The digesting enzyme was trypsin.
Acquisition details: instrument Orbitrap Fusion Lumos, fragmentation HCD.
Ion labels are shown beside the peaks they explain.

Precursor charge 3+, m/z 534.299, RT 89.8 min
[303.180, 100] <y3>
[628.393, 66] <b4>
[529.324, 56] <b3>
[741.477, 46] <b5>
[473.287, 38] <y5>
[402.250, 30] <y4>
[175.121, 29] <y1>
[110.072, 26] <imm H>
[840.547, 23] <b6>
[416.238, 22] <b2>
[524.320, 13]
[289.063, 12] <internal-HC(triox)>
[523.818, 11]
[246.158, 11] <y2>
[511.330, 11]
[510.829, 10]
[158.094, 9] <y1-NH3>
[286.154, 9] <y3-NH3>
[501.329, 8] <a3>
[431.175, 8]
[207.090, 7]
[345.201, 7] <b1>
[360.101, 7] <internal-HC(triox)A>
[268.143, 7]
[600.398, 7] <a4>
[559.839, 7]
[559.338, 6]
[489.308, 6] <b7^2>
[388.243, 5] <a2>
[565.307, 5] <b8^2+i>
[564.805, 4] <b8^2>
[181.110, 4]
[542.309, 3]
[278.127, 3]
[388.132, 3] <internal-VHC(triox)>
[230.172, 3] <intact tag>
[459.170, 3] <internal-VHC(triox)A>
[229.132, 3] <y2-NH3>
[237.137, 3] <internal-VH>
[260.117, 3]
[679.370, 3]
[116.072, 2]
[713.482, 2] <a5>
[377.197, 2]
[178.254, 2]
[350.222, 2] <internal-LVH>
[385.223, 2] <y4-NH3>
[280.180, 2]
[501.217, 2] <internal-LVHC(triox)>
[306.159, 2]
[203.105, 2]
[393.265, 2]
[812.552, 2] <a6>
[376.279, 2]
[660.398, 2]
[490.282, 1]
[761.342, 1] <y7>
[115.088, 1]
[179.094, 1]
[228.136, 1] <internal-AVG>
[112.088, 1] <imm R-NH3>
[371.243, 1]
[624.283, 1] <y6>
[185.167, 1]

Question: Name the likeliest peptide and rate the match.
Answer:
1. (tmt)-DALVLVHC(triox)AVGAR, probability 90%

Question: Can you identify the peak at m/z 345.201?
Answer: m/z 345.201, ion b1, the first residue (D), charge 1+.

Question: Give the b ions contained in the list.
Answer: b1, b2, b3, b4, b5, b6, b7 and b8.

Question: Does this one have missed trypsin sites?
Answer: No missed sites.

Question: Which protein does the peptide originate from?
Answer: Rhodanese domain protein (Dhaf_1513, B8FP40), residues 252 to 264.